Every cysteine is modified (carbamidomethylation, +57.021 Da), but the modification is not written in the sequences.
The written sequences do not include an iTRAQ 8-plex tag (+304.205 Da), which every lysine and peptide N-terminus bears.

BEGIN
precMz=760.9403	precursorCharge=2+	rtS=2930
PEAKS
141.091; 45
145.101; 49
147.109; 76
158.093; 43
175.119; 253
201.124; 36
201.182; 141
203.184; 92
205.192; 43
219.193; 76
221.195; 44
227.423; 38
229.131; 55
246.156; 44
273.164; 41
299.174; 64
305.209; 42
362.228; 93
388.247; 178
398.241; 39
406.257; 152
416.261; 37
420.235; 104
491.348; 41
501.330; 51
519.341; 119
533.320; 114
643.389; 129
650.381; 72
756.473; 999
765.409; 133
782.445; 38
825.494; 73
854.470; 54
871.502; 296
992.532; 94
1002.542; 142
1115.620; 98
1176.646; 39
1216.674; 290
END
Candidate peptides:
* TLMN[+0.9840]LGGLAVAR (confidence 0.99)
Modified residues: deamidation on N4; Molecular formula: C59[13C]7H117N18[15N]O19S; Monoisotopic mass: 1519.8699 Da; Precursor mass error: -2.5 ppm; Backbone bonds with an ion: 10 of 11; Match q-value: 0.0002; Neutral mass: 1519.866 Da
Fragment assignments: 756.473 -> y8, 871.502 -> y9, 175.119 -> y1, 406.257 -> b1, 1002.542 -> y10, 765.409 -> b4, 643.389 -> y7, 519.341 -> b2, 1115.620 -> y11, 992.532 -> b7, 650.381 -> b3, 229.131 -> y2-NH3, 854.470 -> y9-NH3, 501.330 -> b2-H2O, 246.156 -> y2, 158.093 -> y1-NH3, 305.209 -> intact tag, 491.348 -> a2, 1176.646 -> b9, 416.261 -> y4

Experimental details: Species: Capra hircus. Proteins were proteolysed with trypsin. Data acquired on Q Exactive HF.